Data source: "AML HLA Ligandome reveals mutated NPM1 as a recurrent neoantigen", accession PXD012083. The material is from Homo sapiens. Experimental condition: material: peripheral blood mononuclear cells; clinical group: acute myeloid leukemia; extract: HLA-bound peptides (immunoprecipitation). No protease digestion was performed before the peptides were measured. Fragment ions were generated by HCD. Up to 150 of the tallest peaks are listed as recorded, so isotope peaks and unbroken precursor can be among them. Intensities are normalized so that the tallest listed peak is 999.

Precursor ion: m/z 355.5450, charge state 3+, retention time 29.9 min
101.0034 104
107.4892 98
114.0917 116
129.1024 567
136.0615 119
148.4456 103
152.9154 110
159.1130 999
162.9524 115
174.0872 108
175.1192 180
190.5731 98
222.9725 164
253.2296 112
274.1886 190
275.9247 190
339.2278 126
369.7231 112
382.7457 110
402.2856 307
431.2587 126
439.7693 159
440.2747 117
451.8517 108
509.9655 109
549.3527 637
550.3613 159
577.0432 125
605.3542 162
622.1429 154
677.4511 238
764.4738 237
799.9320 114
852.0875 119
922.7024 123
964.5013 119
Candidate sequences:
* SVNSKFKVR: 99%
Share of listed intensity explained: 52% | Bond coverage: 7 of 8 | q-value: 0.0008
Fragment assignments: 175.1192 (y1+); 274.1886 (y2+); 402.2856 (y3+); 549.3527 (y4+); 677.4511 (y5+); 339.2278 (y5++); 764.4738 (y6+); 382.7457 (y6++); 439.7693 (y7++); 431.2587 (y7-NH3++); 159.1130 (a2+); 440.2747 (y7++ M+1); 550.3613 (y4+ M+1)